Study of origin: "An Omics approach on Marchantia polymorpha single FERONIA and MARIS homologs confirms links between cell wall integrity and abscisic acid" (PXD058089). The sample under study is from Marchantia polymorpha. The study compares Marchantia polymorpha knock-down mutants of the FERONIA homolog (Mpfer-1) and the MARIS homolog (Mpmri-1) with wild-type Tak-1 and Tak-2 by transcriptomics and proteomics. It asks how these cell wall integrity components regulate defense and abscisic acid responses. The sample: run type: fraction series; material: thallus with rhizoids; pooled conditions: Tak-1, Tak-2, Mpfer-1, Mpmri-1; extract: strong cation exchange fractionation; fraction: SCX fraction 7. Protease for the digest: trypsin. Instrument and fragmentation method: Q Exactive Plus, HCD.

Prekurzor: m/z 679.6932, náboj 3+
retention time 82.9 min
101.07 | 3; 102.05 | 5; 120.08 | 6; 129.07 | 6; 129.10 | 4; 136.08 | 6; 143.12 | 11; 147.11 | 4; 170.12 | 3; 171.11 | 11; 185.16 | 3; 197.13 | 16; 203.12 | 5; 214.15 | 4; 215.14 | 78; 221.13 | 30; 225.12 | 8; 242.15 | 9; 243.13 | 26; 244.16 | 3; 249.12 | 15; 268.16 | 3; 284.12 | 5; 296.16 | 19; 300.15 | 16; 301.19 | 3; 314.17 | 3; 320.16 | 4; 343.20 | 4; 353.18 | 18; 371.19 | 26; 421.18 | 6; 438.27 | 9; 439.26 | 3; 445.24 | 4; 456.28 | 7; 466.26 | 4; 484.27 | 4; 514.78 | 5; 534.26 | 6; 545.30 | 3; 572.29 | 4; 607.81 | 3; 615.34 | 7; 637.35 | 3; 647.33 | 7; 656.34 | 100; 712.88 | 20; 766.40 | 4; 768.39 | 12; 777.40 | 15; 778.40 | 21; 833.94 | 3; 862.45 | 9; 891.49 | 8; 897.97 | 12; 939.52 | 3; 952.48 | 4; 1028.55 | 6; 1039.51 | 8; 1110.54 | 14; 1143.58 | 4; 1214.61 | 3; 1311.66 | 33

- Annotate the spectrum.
  101.07 → internal-AG-CO
102.05 → a1
129.07 → internal-AG
129.10 → y1-H2O
136.08 → immonium Y
143.12 → internal-GI-CO
147.11 → y1
171.11 → internal-GI
215.14 → a2
225.12 → b2-H2O
242.15 → internal-IAG
243.13 → b2
244.16 → y2
284.12 → internal-PAD
296.16 → b3-H2O
300.15 → internal-GIE
301.19 → y3
314.17 → b3
343.20 → a4
353.18 → b4-H2O
371.19 → b4
421.18 → internal-PADH
445.24 → y5
456.28 → a5
466.26 → b5-H2O
484.27 → b5
514.78 → y10^2+
534.26 → internal-PADHI
572.29 → y11^2+
607.81 → y12^2+
615.34 → y7
647.33 → y13-H2O^2+
656.34 → y13^2+
712.88 → y14^2+
768.39 → y15-H2O^2+
777.40 → y15^2+
778.40 → y8
833.94 → y16^2+
862.45 → y17^2+
891.49 → y9
897.97 → y18^2+
1028.55 → y10
1143.58 → y11
1214.61 → y12
1311.66 → y13

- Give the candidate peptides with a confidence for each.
  EIAGIEIPADHIYGLGSGPK, 0.99